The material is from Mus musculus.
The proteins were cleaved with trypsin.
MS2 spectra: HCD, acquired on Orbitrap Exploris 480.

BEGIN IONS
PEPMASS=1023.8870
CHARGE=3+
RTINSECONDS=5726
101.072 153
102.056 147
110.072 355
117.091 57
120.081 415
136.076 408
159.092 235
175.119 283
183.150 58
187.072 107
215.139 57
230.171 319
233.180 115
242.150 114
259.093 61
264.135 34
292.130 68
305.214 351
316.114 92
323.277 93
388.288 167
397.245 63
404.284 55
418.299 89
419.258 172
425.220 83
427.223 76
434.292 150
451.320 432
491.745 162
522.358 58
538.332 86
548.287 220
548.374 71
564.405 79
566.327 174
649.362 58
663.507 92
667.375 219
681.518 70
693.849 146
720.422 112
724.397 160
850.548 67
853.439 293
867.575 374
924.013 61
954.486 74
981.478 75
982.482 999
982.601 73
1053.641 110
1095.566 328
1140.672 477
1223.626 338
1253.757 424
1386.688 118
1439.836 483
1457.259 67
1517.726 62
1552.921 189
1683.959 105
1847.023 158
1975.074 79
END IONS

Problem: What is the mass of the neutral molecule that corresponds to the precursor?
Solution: 3068.639 Da, found by subtracting 1.00728 from the m/z and multiplying the difference by 3.

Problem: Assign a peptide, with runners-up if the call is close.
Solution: [TMTpro]-NFTGEEIQYMLWLSADLK[TMTpro]FR (prob. 99%)

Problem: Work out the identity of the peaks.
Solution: {"982.48": "b(6)", "1439.84": "y(9)", "1140.67": "y(7)", "1253.76": "y(8)", "120.08": "immonium F", "136.08": "immonium Y", "867.58": "y(4)", "305.21": "cleaved tag", "1223.63": "b(8)", "1095.57": "b(7)", "853.44": "b(5)", "175.12": "y(1)", "159.09": "immonium W", "667.38": "b(3)", "1552.92": "y(10)", "566.33": "b(2)", "419.26": "b(1)", "724.40": "b(4)", "1847.02": "y(12)", "101.07": "immonium Q", "434.29": "y(4)^2+", "102.06": "immonium E", "1386.69": "b(9)", "242.15": "IQ internal", "720.42": "y(9)^2+", "1053.64": "y(6)", "187.07": "GE internal", "1683.96": "y(11)", "316.11": "GEE internal", "538.33": "a(2)", "1975.07": "y(13)", "954.49": "a(6)", "982.60": "y(5)", "292.13": "QY internal", "850.55": "y(4)-NH3", "1517.73": "b(10)", "924.01": "y(12)^2+", "259.09": "EE internal", "649.36": "b(3)-H2O", "264.14": "QY-CO internal"}

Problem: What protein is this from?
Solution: Ornithine transcarbamylase, mitochondrial (Otc, P11725), residues 47 to 66.

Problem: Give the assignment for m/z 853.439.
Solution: At m/z 853.439: b(5), corresponding to the first 5 residues (NFTGE), charge 1+.

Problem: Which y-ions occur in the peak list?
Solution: y1, y4, y5, y6, y7, y8, y9, y10, y11, y12 and y13.

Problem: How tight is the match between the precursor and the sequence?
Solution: The error is +3.3 ppm relative to the theoretical m/z of 1023.8836.